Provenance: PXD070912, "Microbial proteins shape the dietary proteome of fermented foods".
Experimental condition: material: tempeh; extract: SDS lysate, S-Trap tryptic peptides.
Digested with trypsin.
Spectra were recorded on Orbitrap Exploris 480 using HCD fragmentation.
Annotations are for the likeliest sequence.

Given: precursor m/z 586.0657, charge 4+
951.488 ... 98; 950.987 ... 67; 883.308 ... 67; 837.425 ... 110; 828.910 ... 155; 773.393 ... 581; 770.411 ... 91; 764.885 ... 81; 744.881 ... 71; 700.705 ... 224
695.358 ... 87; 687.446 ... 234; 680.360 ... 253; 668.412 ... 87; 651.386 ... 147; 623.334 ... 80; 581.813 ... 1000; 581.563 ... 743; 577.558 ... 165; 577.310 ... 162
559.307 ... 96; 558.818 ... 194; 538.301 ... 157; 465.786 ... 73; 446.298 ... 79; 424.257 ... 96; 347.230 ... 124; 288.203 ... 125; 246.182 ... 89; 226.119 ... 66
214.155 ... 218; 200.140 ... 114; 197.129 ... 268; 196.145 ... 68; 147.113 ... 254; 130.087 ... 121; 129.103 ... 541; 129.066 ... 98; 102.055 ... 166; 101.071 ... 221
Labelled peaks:
147.11	y1 +K
246.18	y2 +V
347.23	y3 +T
446.30	y4 +V
687.45	y7 +GAI
465.79	y9(2+) +DK
558.82	y11(2+) +GE
623.33	y12(2+) +E
680.36	y13(2+) +N
744.88	y14(2+) +E
773.39	y15(2+) +G
837.43	y16(2+) +Q
950.99	y18(2+) +NL
700.71	y20(3+) +AK
668.41	b6
129.10	y1-18
130.09	y1-17
764.89	y15-17(2+)
828.91	y16-17(2+)
424.26	b4-17
538.30	b5-17
651.39	b6-17
101.07	a1
214.16	a2
581.56	p-18(4+)
581.81	p-17(4+)
129.07	internal GA
200.14	internal AK
102.06	immonium E
951.49	y18(2+) 13C
Putative IDs:
#1 QIAKNLQGENEGEDKGAIVTVK (confidence 0.99)
Modifications: none | Elemental formula: C99H169N29O36 | Matched intensity: 84% | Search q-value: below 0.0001 | Order not fixed by the main ion series: Q1-I2, A3-K4, N5-L6, G12-E13, D14-K15, G16-I18